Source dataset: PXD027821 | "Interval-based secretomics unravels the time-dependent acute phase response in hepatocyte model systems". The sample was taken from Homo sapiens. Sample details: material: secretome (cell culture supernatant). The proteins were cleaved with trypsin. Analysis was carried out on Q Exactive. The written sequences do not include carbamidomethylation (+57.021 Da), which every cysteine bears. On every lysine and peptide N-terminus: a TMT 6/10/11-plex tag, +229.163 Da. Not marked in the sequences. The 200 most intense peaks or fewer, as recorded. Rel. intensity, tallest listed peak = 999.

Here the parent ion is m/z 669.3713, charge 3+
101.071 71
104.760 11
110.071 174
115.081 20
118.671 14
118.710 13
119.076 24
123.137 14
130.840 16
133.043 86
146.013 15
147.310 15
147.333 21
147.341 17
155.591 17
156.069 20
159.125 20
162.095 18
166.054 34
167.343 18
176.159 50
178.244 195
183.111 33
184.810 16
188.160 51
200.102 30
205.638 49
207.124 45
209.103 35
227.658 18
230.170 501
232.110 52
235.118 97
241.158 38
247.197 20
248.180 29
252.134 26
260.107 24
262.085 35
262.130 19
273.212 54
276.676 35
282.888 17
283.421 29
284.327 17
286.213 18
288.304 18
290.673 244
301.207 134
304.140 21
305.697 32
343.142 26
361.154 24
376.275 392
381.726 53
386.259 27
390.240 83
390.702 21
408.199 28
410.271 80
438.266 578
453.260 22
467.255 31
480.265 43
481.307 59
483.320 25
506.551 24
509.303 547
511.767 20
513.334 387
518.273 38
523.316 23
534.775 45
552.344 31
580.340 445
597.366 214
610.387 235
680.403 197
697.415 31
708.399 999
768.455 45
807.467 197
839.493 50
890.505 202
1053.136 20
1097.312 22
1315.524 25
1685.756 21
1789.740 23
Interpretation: AHAAQVTCVAASPHK (very strong)
Modifications: only the fixed ones
Molecular formula: C81[13C]8H146N24[15N]2O24S
Precursor error: -0.6 ppm
Bonds covered: 13 of 14
Residues the ladder does not order: T7-C8
Ions assigned: [(708.40, "b5"), (438.27, "b2"), (509.30, "b3"), (230.17, "whole tag"), (580.34, "b4"), (376.28, "y1"), (513.33, "y2"), (290.67, "b4(2+)"), (610.39, "y3"), (890.51, "b7-18"), (807.47, "b6"), (680.40, "a5"), (110.07, "Imm-H"), (301.21, "b1"), (235.12, "internal-PH"), (133.04, "Imm-C(cam)"), (410.27, "a2"), (101.07, "Imm-Q"), (481.31, "a3"), (273.21, "a1"), (232.11, "internal-CV-28"), (839.49, "y6"), (768.46, "y5"), (207.12, "internal-PH-28"), (534.78, "b8(2+)"), (262.09, "internal-TC"), (209.10, "internal-HA"), (305.70, "y3(2+)"), (552.34, "a4"), (697.42, "y4"), (200.10, "internal-AQ"), (408.20, "internal-HAAQ"), (343.14, "internal-VTC-18"), (260.11, "internal-CV"), (361.15, "internal-VTC")]